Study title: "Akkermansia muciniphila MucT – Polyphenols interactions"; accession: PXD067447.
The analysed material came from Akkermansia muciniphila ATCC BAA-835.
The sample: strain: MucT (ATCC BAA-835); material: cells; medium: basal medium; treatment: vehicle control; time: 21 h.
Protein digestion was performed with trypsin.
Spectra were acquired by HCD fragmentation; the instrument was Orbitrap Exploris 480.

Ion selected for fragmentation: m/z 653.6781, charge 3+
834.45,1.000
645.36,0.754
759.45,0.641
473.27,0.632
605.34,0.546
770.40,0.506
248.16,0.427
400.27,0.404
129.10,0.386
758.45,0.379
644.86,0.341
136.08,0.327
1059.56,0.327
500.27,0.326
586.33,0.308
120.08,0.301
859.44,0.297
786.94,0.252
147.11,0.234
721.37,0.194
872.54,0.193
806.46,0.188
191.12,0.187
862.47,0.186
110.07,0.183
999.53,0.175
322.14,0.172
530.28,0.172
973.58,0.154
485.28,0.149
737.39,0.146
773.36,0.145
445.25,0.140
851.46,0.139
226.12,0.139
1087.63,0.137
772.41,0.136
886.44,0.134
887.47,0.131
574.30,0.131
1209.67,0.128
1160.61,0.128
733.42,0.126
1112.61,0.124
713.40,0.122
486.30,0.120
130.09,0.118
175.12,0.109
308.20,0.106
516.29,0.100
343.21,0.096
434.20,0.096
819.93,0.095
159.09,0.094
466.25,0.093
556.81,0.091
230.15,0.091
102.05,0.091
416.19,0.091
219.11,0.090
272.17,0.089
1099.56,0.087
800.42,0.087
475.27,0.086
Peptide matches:
1. EGAEFTRLPVSWTVNPR (prob. 99%)
Modifications: none | Molecular formula: C88H135N25O26 | Calculated monoisotopic mass: 1958.0010 Da | Error: +5.8 ppm | Matched intensity: 17% | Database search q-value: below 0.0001 | Source protein: Glycosyl hydrolase family 98 putative carbohydrate binding module (Amuc_1438, B2UKY7) | Residues: 44-60 | Taxon: Akkermansia muciniphila | Residues whose order the peaks leave open: E1-A3, T6-V10, V14-N15
What each peak is:
586.33,y5+
120.08,F immonium
859.44,y7+
786.94,y13++
485.28,y4+
773.36,b7-H2O+
851.46,y14++
772.41,y6+
886.44,b8-H2O+
713.40,y12++
175.12,y1+
159.09,W immonium
102.05,a1+
272.17,y2+